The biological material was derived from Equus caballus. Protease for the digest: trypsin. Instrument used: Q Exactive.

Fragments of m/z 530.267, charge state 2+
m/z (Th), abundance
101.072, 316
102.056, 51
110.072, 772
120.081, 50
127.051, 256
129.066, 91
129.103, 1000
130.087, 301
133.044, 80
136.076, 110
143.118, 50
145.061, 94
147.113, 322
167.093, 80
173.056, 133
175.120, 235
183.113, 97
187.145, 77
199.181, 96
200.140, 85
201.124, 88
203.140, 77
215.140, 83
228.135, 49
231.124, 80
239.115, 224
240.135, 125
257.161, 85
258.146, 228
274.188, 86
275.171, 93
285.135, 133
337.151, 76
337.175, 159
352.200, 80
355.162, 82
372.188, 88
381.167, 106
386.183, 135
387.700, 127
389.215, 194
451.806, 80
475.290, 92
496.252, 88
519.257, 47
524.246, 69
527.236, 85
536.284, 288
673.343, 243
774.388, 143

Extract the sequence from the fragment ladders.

Precursor neutral mass is 1058.519 Da (m/z 530.267, charge state 2+).

y series, read from the C-terminus, beginning at water plus a proton (19.018):
y1 147.113: +128.095 = K
y2 275.171: +128.058 = Q
y3 389.215: +114.044 = N
y4 536.284: +147.069 = F
y5 673.343: +137.059 = H
y6 774.388: +101.045 = T
The whole peptide (MH+) lies 285.14 above the last y ion, matching a gap that fits E + R, or V + W (order open)

b series, read from the N-terminus, beginning at a proton (1.007):
b2 173.056: +172.049 = a gap that fits D + G (order open)
b 524.246: +351.190 = an unresolved gap

Between the cleavages of b 173.056 and y 774.388, by the precursor mass: 113.09 = L/I

These singly charged ions give only part of the sequence: [gap 172.049]LTHFNQK. Leu and Ile weigh the same, so both are written L.

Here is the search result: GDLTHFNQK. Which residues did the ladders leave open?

The gap of 172.049 is GD, calculated 172.048.
Its calculated mass is 1058.515 Da, and the precursor gives 1058.519.

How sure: confident, 99%
Annotation: imm(Q) = 101.072 | imm(H) = 110.072 | imm(F) = 120.081 | y1-H2O = 129.103 | y1-NH3 = 130.087 | a2 = 145.061 | y1 = 147.113 | b2 = 173.056 | internal LT-CO = 187.145 | internal LT = 215.140 | internal TH = 239.115 | y2-H2O = 257.161 | a3 = 258.146 | y2 = 275.171 | internal HF = 285.135 | y5++ = 337.175 | internal LTH = 352.200 | y3-NH3 = 372.188 | internal THF = 386.183 | y6++ = 387.700 | y3 = 389.215 | a5 = 496.252 | y4-NH3 = 519.257 | b5 = 524.246 | internal HFNQ = 527.236 | y4 = 536.284 | y5 = 673.343 | y6 = 774.388